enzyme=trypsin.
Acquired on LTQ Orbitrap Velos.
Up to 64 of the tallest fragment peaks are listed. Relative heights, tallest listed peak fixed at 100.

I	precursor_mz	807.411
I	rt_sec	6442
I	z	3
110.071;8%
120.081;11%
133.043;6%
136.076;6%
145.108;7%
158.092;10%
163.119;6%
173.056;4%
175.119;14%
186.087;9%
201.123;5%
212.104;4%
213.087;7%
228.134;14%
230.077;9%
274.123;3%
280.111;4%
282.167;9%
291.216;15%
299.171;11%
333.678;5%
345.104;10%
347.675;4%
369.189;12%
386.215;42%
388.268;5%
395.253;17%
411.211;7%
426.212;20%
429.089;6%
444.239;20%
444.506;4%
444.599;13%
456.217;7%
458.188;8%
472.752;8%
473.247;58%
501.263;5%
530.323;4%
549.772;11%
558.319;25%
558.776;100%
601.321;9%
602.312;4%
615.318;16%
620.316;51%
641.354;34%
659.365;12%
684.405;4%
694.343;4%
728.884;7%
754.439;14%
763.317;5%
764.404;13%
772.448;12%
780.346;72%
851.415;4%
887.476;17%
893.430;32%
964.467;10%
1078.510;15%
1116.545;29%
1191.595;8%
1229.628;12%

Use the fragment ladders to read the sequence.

At charge 3+, a precursor m/z of 807.411 gives a neutral mass of 2419.211 Da.

Start at 19.018 (water plus a proton) and follow the y series from the C-terminus:
y1 175.119: +156.101 = R
y3 386.215: +211.096 = maybe N + P; order not shown
y4 473.247: +87.032 = S
y5 620.316: +147.069 = F
y6 780.346: +160.030 = C(+57.02)
y7 893.430: +113.084 = L/I
y8 964.467: +71.037 = A
y9 1078.510: +114.043 = N
y10 1191.595: +113.085 = L/I
Gap between the last y ion and the whole peptide (MH+): 1228.62 = an unassigned stretch

Here is the b series, read from the N-terminus and starting from a proton (1.007):
b1 282.167: +281.160 = H with the terminal +144.10
b2 395.253: +113.086 = L/I
b3 558.319: +163.066 = Y
b4 659.365: +101.046 = T
b5 772.448: +113.083 = L/I
b6 887.476: +115.028 = D
b? 1116.545: +229.069 = maybe D + N; order not shown
b? 1229.628: +113.083 = L/I

Partial sequence: [+144.1021]-HLYTLD{229.069}LLNALC[+57.0215]FS{211.096}R. L = Leu or Ile.

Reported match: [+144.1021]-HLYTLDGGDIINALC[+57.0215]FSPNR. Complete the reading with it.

The gap of 229.069 is GGD, calculated 229.070.
The gap of 211.096 is PN, calculated 211.096.
The peptide's calculated mass is 2419.208 Da.

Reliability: 0.99
Explained peaks:
| m/z | ion |
|---|---|
| 175.119 | y1 |
| 386.215 | y3 |
| 473.247 | y4 |
| 620.316 | y5 |
| 780.346 | y6 |
| 893.430 | y7 |
| 964.467 | y8 |
| 1078.510 | y9 |
| 1191.595 | y10 |
| 282.167 | b1 |
| 395.253 | b2 |
| 558.319 | b3 |
| 659.365 | b4 |
| 772.448 | b5 |
| 887.476 | b6 |
| 444.239 | b6++ |
| 472.752 | b7++ |
| 501.263 | b8++ |
| 1116.545 | b9 |
| 558.776 | b9++ |
| 1229.628 | b10 |
| 615.318 | b10++ |
| 728.884 | b12++ |
| 764.404 | b13++ |
| 158.092 | y1-NH3 |
| 369.189 | y3-NH3 |
| 456.217 | y4-NH3 |
| 763.317 | y6-NH3 |
| 641.354 | b4-H2O |
| 754.439 | b5-H2O |
| 549.772 | b9-H2O++ |
| 530.323 | a3 |
| 173.056 | int DG |
| 186.087 | int NA |
| 212.104 | int PN |
| 228.134 | int IN |
| 230.077 | int DGG |
| 274.123 | int LC[+57.0215] |
| 299.171 | int INA |
| 345.104 | int DGGD |
| 110.071 | imm. H |
| 120.081 | imm. F |
| 133.043 | imm. C(cam) |
| 136.076 | imm. Y |
| 145.108 | intact tag |